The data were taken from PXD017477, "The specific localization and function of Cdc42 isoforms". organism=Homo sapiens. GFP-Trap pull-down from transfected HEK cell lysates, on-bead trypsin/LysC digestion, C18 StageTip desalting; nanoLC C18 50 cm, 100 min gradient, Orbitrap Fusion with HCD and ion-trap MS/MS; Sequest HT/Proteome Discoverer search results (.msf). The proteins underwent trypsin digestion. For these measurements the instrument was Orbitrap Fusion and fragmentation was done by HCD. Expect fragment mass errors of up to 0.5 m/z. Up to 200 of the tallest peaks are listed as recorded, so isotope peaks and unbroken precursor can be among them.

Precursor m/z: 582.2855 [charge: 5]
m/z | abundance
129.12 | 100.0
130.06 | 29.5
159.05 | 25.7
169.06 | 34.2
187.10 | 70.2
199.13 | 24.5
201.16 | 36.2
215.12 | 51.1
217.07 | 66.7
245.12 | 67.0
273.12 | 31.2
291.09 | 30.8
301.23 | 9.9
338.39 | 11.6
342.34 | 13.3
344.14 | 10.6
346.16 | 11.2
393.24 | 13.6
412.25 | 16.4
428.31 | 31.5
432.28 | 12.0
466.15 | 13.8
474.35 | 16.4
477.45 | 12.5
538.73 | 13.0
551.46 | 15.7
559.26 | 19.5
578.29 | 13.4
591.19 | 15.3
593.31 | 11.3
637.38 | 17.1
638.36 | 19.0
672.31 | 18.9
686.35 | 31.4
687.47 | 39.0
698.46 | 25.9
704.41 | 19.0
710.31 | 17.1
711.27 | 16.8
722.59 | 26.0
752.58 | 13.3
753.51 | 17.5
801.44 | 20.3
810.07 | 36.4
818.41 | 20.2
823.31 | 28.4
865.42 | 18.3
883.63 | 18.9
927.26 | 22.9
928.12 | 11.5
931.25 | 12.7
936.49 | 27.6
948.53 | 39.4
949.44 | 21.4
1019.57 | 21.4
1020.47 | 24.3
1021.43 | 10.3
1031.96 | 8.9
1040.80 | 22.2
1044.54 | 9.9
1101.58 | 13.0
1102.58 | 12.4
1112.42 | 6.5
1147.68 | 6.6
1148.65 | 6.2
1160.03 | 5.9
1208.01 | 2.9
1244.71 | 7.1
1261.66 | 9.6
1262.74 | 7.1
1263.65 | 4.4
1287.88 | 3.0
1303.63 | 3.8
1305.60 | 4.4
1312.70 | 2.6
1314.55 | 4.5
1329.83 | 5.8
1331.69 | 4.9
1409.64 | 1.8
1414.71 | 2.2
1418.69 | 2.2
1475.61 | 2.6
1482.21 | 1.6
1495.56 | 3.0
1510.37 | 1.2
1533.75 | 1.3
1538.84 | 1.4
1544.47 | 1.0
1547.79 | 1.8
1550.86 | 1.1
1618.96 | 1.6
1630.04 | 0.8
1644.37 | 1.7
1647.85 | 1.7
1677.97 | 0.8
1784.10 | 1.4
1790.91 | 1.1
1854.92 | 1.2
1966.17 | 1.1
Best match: VDEFVTHNLSFDEINKAFELMHSGK, probability 99%
PTMs: none
Molecular formula: C130H195N33O41S
Calculated mass: 2906.3909 Da
Precursor error: +0.1 ppm
Matched intensity: 39%
Bond coverage: 19 of 24
Taxon: Homo sapiens
Order taken from the database: V1-D2, F4-V5, N8-L9, S23-K25
Explained peaks:
129.12: y1-H2O
187.10: a2
215.12: b2
273.12: y3-H2O
291.09: y3
344.14: b3
346.16: b6++
428.31: y4
559.26: y5
672.31: y6
752.58: y13++
801.44: y7
810.07: y14++
883.63: y15++
927.26: y16++
948.53: y8
949.44: y8 M+1
1019.57: y9
1040.80: y18++
1147.68: y10
1160.03: y20++
1244.71: y11-NH3
1261.66: y11
1262.74: y11 M+1
1533.75: b13
1618.96: y14